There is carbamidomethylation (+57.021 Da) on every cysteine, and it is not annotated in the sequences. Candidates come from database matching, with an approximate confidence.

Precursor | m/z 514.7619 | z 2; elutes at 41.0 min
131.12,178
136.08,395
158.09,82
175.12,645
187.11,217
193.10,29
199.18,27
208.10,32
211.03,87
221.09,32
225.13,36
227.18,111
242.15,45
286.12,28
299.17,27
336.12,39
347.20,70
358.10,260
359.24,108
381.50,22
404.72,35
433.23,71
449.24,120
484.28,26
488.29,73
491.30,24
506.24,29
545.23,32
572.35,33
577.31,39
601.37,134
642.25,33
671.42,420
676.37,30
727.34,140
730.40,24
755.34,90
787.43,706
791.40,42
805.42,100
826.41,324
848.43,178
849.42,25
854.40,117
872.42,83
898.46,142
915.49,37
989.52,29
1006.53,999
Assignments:
y1: 175.12
y6: 671.42
immonium Y: 136.08
a8: 826.41
b3: 358.10
y8-NH3: 848.43
a7: 727.34
b8: 854.40
b7: 755.34
y1-NH3: 158.09
y8++: 433.23
y7-NH3: 791.40
y7++: 404.72
b6: 642.25
y5: 572.35
b2: 221.09
a2: 193.10
prec-NH3++: 506.24
internal ANL: 299.17
y4-NH3: 484.28
Best candidate: YGDVANLVR and a sodium ion in place of a proton (+21.982 Da), position not fixed by the fragments
Estimated probability: 90%
Runners-up: nothing close
Source protein: Dps family protein (BruAb1_2123, Q57AB5); Location: 117-125

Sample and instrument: Sample organism: Brucella abortus. Sample details: strain: 104-M; material: cells. Protein cleavage by trypsin. The instrument was Q Exactive.